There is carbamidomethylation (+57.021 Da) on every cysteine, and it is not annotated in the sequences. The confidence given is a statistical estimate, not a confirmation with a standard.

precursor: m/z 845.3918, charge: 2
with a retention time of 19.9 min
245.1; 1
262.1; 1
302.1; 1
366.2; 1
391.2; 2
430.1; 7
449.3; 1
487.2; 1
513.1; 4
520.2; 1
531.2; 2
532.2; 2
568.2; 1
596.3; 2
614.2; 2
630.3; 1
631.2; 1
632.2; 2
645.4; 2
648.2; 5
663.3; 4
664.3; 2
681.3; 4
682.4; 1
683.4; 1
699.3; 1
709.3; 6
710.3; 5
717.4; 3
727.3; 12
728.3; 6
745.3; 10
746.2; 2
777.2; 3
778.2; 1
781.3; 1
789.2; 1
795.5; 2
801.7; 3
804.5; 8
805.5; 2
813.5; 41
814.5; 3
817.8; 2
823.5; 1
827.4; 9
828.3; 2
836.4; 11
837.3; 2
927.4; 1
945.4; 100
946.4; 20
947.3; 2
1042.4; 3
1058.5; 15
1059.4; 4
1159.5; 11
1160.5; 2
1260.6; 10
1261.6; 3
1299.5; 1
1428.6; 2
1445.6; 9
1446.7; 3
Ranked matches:
  PM(ox)GQTTLPAEQEESR, 99%
Modifications: oxidation on M2
Chemical formula: C68H112N20O28S
Monoisotopic mass: 1688.7676 Da
Error: +0.9 ppm
Matched intensity: 65%
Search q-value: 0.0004
Precursor neutral mass: 1688.769 Da
Order taken from the database: P1-M2, G3-Q4, P8-A9, S14-R15
Fragment ions: y2+ (262.1), b4+ (430.1), b5-H2O+ (513.1), y4+ (520.2), b6-H2O+ (614.2), b6+ (632.2), y5+ (648.2), a7+ (717.4), b7-H2O+ (727.3), b7+ (745.3), b7+ 13C (746.2), y6+ (777.2), y6+ 13C (778.2), parent-H2O++ (836.4), y8+ (945.4), y8+ 13C (946.4), b10+ (1042.4), y9+ (1058.5), y9+ 13C (1059.4), y10+ (1159.5), y10+ 13C (1160.5), y11+ (1260.6), y11+ 13C (1261.6), y13+ (1445.6), y13+ 13C (1446.7)

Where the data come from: Conditions of this sample: run type: standard; material: synthetic tryptic peptide pool. The instrument in this experiment was Orbitrap Fusion ETD; ions were fragmented by CID. Expect fragment mass errors of up to 0.5 m/z. The sample consists of synthetic peptides.